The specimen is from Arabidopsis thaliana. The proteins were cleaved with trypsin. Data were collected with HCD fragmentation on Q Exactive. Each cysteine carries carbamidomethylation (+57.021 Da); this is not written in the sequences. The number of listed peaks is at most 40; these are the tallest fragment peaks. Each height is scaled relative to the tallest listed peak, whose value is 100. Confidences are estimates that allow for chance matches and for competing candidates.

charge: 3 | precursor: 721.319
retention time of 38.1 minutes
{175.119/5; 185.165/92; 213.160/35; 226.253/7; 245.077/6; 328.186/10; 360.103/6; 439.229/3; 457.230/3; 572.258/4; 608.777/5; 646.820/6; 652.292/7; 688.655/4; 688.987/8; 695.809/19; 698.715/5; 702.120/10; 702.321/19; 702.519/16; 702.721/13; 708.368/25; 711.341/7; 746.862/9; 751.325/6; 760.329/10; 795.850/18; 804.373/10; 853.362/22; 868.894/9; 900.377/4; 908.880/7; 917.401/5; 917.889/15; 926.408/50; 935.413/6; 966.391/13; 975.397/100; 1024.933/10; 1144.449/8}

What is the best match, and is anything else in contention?
LVDEDAESSGRQS[Phospho]PATYTR (probable)

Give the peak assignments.
175.12 (y1); 185.17 (a2); 213.16 (b2); 245.08 (internal-DE); 328.19 (b3); 360.10 (internal-DED); 439.23 (y3); 457.23 (b4); 572.26 (b5); 608.78 (y10^2); 646.82 (y12-H3PO4^2); 652.29 (y11^2); 688.66 (precursor-H3PO4^3); 688.99 (precursor-H3PO4^3 M+1); 695.81 (y12^2); 708.37 (y6); 711.34 (y13-H3PO4^2); 746.86 (y14-H3PO4^2); 751.33 (y13-H2O^2); 760.33 (y13^2); 795.85 (y14^2); 804.37 (y15-H3PO4^2); 853.36 (y15^2); 868.89 (y16-H3PO4^2); 908.88 (y16-H2O^2); 917.89 (y16^2); 926.41 (y17-H3PO4^2); 966.39 (y17-H2O^2); 975.40 (y17^2); 1024.93 (y18^2)

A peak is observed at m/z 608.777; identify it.
At m/z 608.777 the ion is y10^2, which denotes the last 10 residues (GRQSPATYTR), charge 2+.